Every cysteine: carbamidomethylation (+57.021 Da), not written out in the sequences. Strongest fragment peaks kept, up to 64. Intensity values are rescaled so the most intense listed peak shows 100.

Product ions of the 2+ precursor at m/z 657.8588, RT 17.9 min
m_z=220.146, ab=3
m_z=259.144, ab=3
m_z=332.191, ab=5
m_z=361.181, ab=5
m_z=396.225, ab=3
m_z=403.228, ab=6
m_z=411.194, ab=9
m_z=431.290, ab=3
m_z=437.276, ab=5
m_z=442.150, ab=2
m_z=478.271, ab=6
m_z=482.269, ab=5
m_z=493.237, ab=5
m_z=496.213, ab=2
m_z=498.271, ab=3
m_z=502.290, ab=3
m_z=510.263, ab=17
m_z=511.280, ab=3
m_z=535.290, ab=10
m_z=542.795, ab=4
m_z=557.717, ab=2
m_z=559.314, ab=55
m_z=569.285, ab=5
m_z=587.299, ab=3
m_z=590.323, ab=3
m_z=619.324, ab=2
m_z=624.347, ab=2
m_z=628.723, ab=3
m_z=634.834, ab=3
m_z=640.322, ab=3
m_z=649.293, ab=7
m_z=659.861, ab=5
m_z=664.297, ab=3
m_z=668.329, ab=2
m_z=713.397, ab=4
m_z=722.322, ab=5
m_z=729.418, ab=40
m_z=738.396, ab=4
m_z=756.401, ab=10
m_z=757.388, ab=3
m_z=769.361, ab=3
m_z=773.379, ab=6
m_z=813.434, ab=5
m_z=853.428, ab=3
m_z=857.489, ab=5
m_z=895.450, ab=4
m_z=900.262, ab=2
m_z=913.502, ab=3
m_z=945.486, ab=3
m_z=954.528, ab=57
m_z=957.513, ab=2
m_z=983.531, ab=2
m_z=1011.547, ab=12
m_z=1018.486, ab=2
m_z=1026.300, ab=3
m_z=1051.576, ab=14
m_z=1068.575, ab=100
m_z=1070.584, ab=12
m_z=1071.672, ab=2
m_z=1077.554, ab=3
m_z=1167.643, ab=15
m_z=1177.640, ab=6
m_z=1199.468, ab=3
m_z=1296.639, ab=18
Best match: FVGGPQAVGVAGQK
Confidence in the match: very high, 99%
Chemical formula: C59H95N17O17 | Calculated mass: 1313.7092 Da | Precursor error: -4.7 ppm | Bonds covered: 10 of 13 | Protein's organism: Periconia digitata | Neutral mass: 1313.703 Da | Order not fixed by the main ion series: A7-V8, G12-K14
Interpreted peaks: y3 at 332.19, b4 at 361.18, internal-PQAV at 396.23, y4 at 403.23, y5 at 502.29, y6 at 559.31, y8 at 729.42, b8-H2O at 738.40, b8 at 756.40, b9 at 813.43, y9 at 857.49, b10-NH3 at 895.45, y10 at 954.53, b11 at 983.53, y11 at 1011.55, y12 at 1068.58, y13 at 1167.64

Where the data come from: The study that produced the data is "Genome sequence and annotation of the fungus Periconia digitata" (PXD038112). Origin (species): Periconia digitata. Sample conditions: strain: Y3 (CNCM I-4278); material: mycelium. Cleaved with trypsin. Measurements were performed with timsTOF Pro as the instrument.